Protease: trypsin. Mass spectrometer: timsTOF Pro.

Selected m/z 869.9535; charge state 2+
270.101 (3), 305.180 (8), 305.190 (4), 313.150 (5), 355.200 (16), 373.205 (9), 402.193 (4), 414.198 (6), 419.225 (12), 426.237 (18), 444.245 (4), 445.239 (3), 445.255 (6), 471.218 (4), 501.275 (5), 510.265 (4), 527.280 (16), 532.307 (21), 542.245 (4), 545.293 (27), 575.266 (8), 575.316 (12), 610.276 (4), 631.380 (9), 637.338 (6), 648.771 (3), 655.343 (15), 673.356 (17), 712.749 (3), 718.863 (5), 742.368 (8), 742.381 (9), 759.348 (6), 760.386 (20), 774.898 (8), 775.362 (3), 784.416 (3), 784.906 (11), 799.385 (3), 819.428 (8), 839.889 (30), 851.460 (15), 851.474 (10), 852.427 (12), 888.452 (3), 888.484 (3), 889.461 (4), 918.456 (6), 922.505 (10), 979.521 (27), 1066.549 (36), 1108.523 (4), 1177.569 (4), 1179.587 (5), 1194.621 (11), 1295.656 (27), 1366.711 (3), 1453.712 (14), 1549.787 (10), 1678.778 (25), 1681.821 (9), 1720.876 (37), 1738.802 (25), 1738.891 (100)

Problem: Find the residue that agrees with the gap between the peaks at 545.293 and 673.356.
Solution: Observed 128.063, residue mass 128.059, matched to glutamine (Q).

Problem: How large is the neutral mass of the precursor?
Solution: That works out to 1737.892 Da: (m/z − 1.00728) × 2.

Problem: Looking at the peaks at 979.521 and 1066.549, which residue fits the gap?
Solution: The difference is 87.028, which corresponds to serine (S), residue mass 87.032.

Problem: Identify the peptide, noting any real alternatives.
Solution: TALSATQSGAGYVLNGTK
Confidence: 99%

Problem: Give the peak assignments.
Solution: y3 (305.180) | y4 (419.225) | y5 (532.307) | y6 (631.380) | y8 (851.460) | y9 (922.505) | y10 (979.521) | y11 (1066.549) | y12 (1194.621) | y13 (1295.656) | y14 (1366.711) | y15 (1453.712) | y17^2 (819.428) | b4 (373.205) | b5 (444.245) | b6 (545.293) | b7 (673.356) | b8 (760.386) | b10 (888.452) | b12 (1108.523) | y4-NH3 (402.193) | y12-NH3 (1177.569) | y15-NH3^2 (718.863) | y16-NH3 (1549.787) | y16-H2O^2 (774.898) | b4-H2O (355.200) | b5-H2O (426.237) | b6-H2O (527.280) | b7-H2O (655.343) | b8-H2O (742.368) | b9-H2O (799.385) | prec (1738.891) | b10 isotope (889.461)